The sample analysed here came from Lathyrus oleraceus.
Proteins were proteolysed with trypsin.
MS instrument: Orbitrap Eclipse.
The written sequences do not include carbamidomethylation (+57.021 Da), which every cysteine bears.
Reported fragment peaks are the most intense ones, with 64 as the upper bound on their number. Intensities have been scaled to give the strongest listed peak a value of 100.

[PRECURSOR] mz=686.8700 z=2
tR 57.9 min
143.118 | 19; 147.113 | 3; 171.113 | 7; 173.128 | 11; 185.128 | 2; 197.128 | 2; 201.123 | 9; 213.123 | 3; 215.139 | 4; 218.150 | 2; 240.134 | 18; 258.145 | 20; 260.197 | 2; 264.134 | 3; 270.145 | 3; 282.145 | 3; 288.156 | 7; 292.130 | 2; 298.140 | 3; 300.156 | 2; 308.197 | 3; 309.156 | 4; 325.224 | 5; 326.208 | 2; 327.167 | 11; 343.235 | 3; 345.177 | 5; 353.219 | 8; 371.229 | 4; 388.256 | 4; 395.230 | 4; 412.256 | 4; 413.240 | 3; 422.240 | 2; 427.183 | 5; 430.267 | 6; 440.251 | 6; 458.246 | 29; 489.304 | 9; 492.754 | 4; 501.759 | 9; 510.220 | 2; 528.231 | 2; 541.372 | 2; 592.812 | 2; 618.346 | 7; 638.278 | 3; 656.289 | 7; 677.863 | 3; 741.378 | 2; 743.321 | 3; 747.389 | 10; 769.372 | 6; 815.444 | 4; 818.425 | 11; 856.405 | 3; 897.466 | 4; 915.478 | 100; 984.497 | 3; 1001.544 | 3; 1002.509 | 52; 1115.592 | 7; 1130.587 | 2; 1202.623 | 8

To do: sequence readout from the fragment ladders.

The precursor ion at m/z 686.8700 carries charge 2+, so its neutral mass is 1371.725 Da.

y ions in order from the C-terminus, measured from water plus a proton (19.018):
y1 147.113: +128.095 = K
y2 260.197: +113.084 = L/I
y3 388.256: +128.059 = Q
y4 489.304: +101.048 = T
y5 618.346: +129.042 = E
y6 747.389: +129.043 = E
y7 818.425: +71.036 = A
y8 915.478: +97.053 = P
y9 1002.509: +87.031 = S
y10 1115.592: +113.083 = L/I
y11 1202.623: +87.031 = S
Going from the last y ion to the whole peptide (MH+): 170.11 = a gap that may be A + V, or G + L/I (this step gives no order)

b ladder, starting at 1.007 for a proton, read from the N-terminus:
b2 171.113: +170.106 = a gap that may be A + V, or G + L/I (this step gives no order)
b3 258.145: +87.032 = S
b4 371.229: +113.084 = L/I

From these steps alone: [170.106]SLSPAEETQLK. Each L may be isoleucine.

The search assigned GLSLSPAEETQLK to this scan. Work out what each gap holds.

- GL: calculated 170.106, observed 170.106
Whole peptide: calculated 1371.725 Da, measured 1371.725.

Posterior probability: 99%
Assignments: 147.113 (y1 +K), 260.197 (y2 +L), 388.256 (y3 +Q), 489.304 (y4 +T), 618.346 (y5 +E), 747.389 (y6 +E), 818.425 (y7 +A), 915.478 (y8 +P), 458.246 (y8 2+), 1002.509 (y9 +S), 501.759 (y9 2+), 1115.592 (y10 +L), 1202.623 (y11 +S), 171.113 (b2 +GL), 258.145 (b3 +S), 371.229 (b4 +L), 897.466 (y8-H2O), 984.497 (y9-H2O), 492.754 (y9-H2O 2+), 592.812 (y11-H2O 2+), 240.134 (b3-H2O), 353.219 (b4-H2O), 440.251 (b5-H2O), 143.118 (a2), 343.235 (a4), 677.863 (precursor-H2O 2+), 173.128 (int(LS-CO)), 201.123 (int(LS)), 270.145 (int(SLS-H2O)), 288.156 (int(SLS)), 298.140 (int(PAE)), 427.183 (int(PAEE)), 528.231 (int(PAEET)), 656.289 (int(PAEETQ))